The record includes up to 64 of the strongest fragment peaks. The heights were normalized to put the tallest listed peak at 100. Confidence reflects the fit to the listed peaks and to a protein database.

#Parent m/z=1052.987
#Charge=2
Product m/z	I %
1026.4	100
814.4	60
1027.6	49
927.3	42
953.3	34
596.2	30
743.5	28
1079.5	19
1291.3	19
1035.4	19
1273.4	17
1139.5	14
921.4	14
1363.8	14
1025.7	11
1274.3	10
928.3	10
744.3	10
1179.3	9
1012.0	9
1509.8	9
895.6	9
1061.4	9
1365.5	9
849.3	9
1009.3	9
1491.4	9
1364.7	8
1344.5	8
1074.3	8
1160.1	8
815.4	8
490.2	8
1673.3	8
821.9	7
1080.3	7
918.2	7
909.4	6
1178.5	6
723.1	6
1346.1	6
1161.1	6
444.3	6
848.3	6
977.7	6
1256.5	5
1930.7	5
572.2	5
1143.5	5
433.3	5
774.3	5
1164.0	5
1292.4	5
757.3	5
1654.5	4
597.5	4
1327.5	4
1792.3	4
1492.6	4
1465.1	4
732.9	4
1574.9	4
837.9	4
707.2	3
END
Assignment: EANM[Oxidation]KC[Trioxidation]PQIVIAFYEER
Posterior probability: 85%
Modifications: oxidation on M4 and trioxidation on C6
Elemental formula: C90H141N23O31S2
Monoisotopic mass: 2103.9605 Da
Protein match: Chromobox protein homolog 3 (CBX3, Q13185)
Location: 155-171
Residues the ladder does not order: E1-A2, N3-Q8
Assignments: 433.3 = y3, 444.3 = b4-18, 572.2 = b5-18, 596.2 = y4, 723.1 = b6-18, 743.5 = y5, 744.3 = y5 13C, 814.4 = y6, 815.4 = y6 13C, 909.4 = y7-18, 927.3 = y7, 928.3 = y7 13C, 953.3 = y15^2, 1026.4 = y8, 1027.6 = y8 13C, 1061.4 = b9-18, 1079.5 = b9, 1139.5 = y9, 1178.5 = b10, 1273.4 = b11-18, 1274.3 = b11-18 13C, 1344.5 = b12-18, 1509.8 = b13, 1930.7 = b16

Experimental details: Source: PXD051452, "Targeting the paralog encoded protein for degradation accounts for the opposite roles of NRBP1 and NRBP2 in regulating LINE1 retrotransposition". The sample was obtained from Homo sapiens. Sample conditions: strain: MCF-7; material: cells; extract: immunoprecipitate, in-gel trypsin digest. Digestion: trypsin. Fragment tolerance: 0.5 m/z.